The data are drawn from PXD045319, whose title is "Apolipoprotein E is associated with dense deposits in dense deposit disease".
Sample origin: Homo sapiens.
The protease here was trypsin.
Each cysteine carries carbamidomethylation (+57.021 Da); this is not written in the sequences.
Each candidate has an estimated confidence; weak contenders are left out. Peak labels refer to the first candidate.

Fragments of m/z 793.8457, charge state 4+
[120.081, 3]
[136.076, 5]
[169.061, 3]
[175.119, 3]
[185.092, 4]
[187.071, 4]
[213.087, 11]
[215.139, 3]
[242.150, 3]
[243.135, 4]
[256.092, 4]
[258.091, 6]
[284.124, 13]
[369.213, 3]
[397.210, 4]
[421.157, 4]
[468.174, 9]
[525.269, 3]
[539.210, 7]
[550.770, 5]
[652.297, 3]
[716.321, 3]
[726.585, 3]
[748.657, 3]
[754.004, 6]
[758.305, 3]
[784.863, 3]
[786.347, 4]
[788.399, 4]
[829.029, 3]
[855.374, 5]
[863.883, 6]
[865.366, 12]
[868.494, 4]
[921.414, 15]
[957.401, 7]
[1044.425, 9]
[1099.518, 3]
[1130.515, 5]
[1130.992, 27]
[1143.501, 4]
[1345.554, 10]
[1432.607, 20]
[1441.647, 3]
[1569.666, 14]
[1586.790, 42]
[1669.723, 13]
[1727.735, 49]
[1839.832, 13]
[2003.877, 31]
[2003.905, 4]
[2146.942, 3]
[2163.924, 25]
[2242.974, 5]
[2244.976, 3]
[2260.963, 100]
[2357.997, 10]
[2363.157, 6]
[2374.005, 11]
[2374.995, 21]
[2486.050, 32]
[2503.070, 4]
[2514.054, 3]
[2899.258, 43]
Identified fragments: 175.119: y(1) +R | 550.770: y(10)^2 | 1432.607: y(13) +GCD | 1569.666: y(14) +H | 1727.735: y(16) +GT | 2003.877: y(18) +YI | 2163.924: y(19) +C | 2260.963: y(20) +P | 1130.992: y(20)^2 | 2374.995: y(21) +N | 2503.070: y(22) +Q | 2899.258: y(26) | 187.071: b(2) +EG | 855.374: y(16)-H2O^2 | 2242.974: y(20)-H2O | 2357.997: y(21)-NH3 | 2486.050: y(22)-NH3 | 169.061: b(2)-H2O | 256.092: b(3)-H2O | 468.174: b(5)-H2O | 539.210: b(6)-H2O | 652.297: b(7)-H2O | 185.092: internal SP | 213.087: internal PD | 242.150: internal LQ | 258.091: internal PC | 284.124: internal PDA | 397.210: internal PDAL | 421.157: internal PCY | 525.269: internal PDALQ | 136.076: imm(Y)
Sequences that fit: {"EGSPDALQNPCYIGTHGCDTN[Deamidated]AACRPGPR": "40%"}
Observed mass: 3171.354 Da